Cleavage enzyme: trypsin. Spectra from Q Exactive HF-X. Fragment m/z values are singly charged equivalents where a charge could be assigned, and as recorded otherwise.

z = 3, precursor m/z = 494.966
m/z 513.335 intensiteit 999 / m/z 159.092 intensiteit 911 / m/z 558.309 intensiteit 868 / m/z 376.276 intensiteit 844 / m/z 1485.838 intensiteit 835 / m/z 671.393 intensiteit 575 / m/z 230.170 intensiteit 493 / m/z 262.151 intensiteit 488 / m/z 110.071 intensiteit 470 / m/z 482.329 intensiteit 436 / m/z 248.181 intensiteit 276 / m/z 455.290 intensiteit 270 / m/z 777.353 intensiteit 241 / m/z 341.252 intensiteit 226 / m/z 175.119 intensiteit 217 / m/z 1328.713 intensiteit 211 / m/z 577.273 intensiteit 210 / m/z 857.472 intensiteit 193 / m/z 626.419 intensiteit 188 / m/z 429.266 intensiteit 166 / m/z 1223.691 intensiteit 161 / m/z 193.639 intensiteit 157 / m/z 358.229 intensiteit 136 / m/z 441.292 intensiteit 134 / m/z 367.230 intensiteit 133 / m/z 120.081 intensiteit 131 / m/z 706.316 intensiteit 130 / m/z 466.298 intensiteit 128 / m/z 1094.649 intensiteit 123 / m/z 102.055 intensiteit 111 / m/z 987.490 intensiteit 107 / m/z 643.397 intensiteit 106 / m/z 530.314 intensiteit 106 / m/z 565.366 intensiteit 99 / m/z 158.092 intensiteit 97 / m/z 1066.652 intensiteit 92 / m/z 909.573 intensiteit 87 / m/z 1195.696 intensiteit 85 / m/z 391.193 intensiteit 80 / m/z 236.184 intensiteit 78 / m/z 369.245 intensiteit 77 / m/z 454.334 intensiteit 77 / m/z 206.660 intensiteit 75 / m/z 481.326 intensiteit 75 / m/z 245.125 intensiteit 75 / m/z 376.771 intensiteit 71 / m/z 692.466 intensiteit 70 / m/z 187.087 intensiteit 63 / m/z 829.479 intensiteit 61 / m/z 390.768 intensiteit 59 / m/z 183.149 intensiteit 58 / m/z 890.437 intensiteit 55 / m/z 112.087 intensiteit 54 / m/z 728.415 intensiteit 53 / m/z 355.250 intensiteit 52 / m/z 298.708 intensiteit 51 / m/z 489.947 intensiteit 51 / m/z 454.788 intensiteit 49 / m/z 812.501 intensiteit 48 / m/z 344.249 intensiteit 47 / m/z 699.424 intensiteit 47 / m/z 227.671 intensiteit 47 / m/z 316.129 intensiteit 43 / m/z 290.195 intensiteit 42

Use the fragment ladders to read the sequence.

Neutral mass 1481.876 Da (precursor m/z 494.966, 3+).

Reading the y ions from the C-terminus, with water plus a proton (19.018) as the start:
y1 376.276: +357.258 = K(+229.16)
y2 513.335: +137.059 = H
y3 626.419: +113.084 = L/I
y4 812.501: +186.082 = W
Difference between MH+ and the last y ion: 670.38 = a gap of unknown composition

The b ions, taken from the N-terminus, build up from a proton (1.007):
b1 358.229: +357.222 = Q with the terminal +229.16
b2 429.266: +71.037 = A
b3 558.309: +129.043 = E
b4 671.393: +113.084 = L/I
b5 857.472: +186.079 = W
From the final b ion to the whole peptide (MH+ minus water): 607.40 = a gap of unknown composition

Matched peptide: [TMT6plex]-QAEIWLHK[TMT6plex]. Calculated mass: 1481.876 Da. These steps cannot tell L from I.

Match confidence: almost certain, 99%
Labelled peaks: y(1) at 376.276 | y(2) at 513.335 | y(3) at 626.419 | y(4) at 812.501 | b(1) at 358.229 | b(2) at 429.266 | b(3) at 558.309 | b(4) at 671.393 | b(5) at 857.472 | a(3) at 530.314 | a(4) at 643.397 | a(5) at 829.479 | E immonium at 102.055 | H immonium at 110.071 | W immonium at 159.092 | intact tag at 230.170